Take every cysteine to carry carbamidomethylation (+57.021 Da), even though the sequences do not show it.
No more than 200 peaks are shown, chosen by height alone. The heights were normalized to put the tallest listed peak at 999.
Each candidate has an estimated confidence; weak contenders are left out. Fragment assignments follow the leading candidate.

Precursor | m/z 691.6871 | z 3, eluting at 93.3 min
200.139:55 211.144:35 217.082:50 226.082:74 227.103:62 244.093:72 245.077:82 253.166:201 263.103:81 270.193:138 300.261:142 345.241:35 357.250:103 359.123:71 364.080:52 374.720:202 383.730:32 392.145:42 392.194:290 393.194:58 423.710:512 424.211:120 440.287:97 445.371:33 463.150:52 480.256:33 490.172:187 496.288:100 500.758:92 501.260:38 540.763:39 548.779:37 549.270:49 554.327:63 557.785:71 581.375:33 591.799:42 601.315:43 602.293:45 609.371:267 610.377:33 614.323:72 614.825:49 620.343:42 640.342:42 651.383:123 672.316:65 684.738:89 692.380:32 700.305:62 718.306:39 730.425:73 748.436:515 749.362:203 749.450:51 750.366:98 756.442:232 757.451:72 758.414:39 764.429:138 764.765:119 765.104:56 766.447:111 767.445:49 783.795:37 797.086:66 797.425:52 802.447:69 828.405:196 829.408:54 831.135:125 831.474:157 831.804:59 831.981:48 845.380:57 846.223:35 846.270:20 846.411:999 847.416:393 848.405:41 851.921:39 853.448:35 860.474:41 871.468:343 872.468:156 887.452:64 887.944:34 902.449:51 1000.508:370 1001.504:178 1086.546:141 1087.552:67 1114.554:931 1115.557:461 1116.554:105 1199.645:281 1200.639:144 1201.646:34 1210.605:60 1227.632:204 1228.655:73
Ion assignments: 846.411 y7+; 1114.554 b9+; 748.436 y7-H3PO4+; 423.710 y7++; 1115.557 b9+ isotope; 847.416 y7+ isotope; 1000.508 b8+; 871.468 b7+; 1199.645 a10+; 609.371 b5+; 756.442 b6+; 1227.632 b10+; 749.362 y6+; 374.720 y7-H3PO4++; 253.166 b2-NH3+; 828.405 y7-H2O+; 490.172 int(PPNT[+79.9663]); 1001.504 b8+ isotope; 872.468 b7+ isotope; 1200.639 a10+ isotope; 270.193 b2+; 651.383 y6-H3PO4+; 424.211 y7++ isotope; 1116.554 b9+ 2nd isotope; 357.250 y3+; 496.288 b4+; 750.366 y6+ isotope; 440.287 y4-H3PO4+; 500.758 b8++; 245.077 int(DE); 263.103 int(FD); 226.082 int(EN-H2O); 614.323 b10++; 244.093 int(EN); 757.451 b6+ isotope; 359.123 int(DEN); 557.785 b9++; 554.327 y5-H3PO4+; 700.305 int(PPNT[+79.9663]PL); 227.103 int(PE); 1210.605 b10-NH3+; 829.408 y7-H2O+ isotope; 217.082 int(DE-CO); 614.825 b10++ isotope; 549.270 b9-NH3++; 392.145 int(FDE); 501.260 b8++ isotope; 548.779 b9-H2O++; 853.448 b7-H2O+; 211.144 int(LP); 1201.646 a10+ 2nd isotope; 581.375 a5+; 610.377 b5+ isotope; 480.256 y8++
Interpretation: LRPELFDENLPPNT[+79.9663]PLK - near certain, 99%
Elemental formula: C91H146N23O30P | Monoisotopic mass: 2072.0344 Da | Explained intensity: 75% | Bonds covered: 10 of 16 | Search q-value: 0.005 | Protein match: Proliferation marker protein Ki-67 (MKI67, P46013) | Taxon: Homo sapiens | Precursor neutral mass: 2072.039 Da | Termini: one end was not made by the enzyme | Order not fixed by the main ion series: L1-R2, P3-E4, P12-T14, P15-K17

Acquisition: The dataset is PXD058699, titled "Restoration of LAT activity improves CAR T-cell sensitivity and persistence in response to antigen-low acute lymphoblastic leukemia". The sample originates from Homo sapiens. Conditions of this sample: strain: Jurkat (CD22BBz CAR clone) co-incubated with NALM6; material: cells; time: 15 min co-incubation; extract: phosphopeptides (TiO2 and Fe-NTA enrichment); fraction: high pH fraction 5. Proteins were cut into peptides with trypsin. Recorded with HCD fragmentation (instrument: Q Exactive HF-X).